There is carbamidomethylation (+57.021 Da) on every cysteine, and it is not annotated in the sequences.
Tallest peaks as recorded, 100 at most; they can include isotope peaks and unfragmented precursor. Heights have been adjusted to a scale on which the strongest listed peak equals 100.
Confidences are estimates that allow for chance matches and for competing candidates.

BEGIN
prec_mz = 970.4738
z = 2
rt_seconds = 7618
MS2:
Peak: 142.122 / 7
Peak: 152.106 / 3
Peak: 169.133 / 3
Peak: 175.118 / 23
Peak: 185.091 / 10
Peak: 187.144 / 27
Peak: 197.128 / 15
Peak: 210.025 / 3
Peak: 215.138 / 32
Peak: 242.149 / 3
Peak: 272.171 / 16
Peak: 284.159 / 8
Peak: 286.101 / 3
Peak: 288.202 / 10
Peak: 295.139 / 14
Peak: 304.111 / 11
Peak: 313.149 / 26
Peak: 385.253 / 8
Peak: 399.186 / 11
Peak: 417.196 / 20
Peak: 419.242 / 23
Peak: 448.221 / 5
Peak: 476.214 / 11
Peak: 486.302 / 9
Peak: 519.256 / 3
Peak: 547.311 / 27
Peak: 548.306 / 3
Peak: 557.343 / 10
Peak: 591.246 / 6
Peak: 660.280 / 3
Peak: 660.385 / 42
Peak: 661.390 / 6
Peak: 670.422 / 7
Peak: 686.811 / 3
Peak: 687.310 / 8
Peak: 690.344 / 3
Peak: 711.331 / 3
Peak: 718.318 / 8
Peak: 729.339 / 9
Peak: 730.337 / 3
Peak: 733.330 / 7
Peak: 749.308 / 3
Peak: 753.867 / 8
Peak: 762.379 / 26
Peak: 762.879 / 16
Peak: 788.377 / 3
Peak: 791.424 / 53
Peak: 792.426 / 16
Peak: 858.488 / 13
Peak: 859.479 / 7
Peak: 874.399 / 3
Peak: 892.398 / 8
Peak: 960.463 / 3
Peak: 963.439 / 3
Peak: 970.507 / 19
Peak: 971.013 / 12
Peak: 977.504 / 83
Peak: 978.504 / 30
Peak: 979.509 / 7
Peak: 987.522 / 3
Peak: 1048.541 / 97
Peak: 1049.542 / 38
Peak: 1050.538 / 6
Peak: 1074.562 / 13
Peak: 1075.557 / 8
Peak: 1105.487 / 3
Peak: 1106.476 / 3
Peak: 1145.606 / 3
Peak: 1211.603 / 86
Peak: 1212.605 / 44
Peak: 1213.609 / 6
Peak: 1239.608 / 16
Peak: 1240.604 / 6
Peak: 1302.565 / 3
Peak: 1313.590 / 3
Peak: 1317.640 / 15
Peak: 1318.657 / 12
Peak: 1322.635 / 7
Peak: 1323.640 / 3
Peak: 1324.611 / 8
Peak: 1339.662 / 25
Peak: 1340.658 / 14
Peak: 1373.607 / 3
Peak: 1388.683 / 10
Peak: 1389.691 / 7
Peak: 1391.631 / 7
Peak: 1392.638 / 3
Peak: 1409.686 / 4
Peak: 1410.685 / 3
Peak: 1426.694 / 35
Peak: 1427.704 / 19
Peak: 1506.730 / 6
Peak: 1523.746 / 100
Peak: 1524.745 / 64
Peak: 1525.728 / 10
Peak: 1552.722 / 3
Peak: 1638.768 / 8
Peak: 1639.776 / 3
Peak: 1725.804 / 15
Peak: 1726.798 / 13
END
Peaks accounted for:
175.118 → y1+
185.091 → internal-PS
187.144 → a2+
197.128 → b2-H2O+
215.138 → b2+
242.149 → internal-LQ
284.159 → b3-H2O+
286.101 → internal-TSD-H2O
288.202 → y2+
295.139 → internal-PSQ-H2O
304.111 → internal-TSD
313.149 → internal-PSQ
399.186 → b4-H2O+
417.196 → b4+
419.242 → y3+
476.214 → internal-PSQY
660.385 → y5+
661.390 → y5+ 13C
711.331 → b7-H2O+
729.339 → b7+
730.337 → b7+ 13C
733.330 → internal-PSQYAW
753.867 → y12-NH3++
762.379 → y12++
762.879 → y12++ 13C
791.424 → y6+
792.426 → y6+ 13C
874.399 → b8-H2O+
892.398 → b8+
963.439 → b9+
977.504 → y7+
978.504 → y7+ 13C
979.509 → y7+ 13C2
1048.541 → y8+
1049.542 → y8+ 13C
1050.538 → y8+ 13C2
1211.603 → y9+
1212.605 → y9+ 13C
1213.609 → y9+ 13C2
1322.635 → y10-NH3+
1323.640 → y10-NH3+ 13C
1339.662 → y10+
1340.658 → y10+ 13C
1426.694 → y11+
1427.704 → y11+ 13C
1506.730 → y12-NH3+
1523.746 → y12+
1524.745 → y12+ 13C
1638.768 → y13+
1639.776 → y13+ 13C
1725.804 → y14+
1726.798 → y14+ 13C
Call: LTSDPSQYAWMLQMLR, 0.99
Calculated monoisotopic mass: 1938.9332 Da; Error: -0.1 ppm; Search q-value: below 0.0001; Protein's organism: Pseudomonas aeruginosa; Neutral mass: 1938.933 Da; Order taken from the database: L1-T2, L12-Q13

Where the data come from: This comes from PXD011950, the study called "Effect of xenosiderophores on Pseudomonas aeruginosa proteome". The sample was sourced from Pseudomonas aeruginosa PAO1. The peptides come from proteins digested with trypsin. Acquisition instrument: Q Exactive.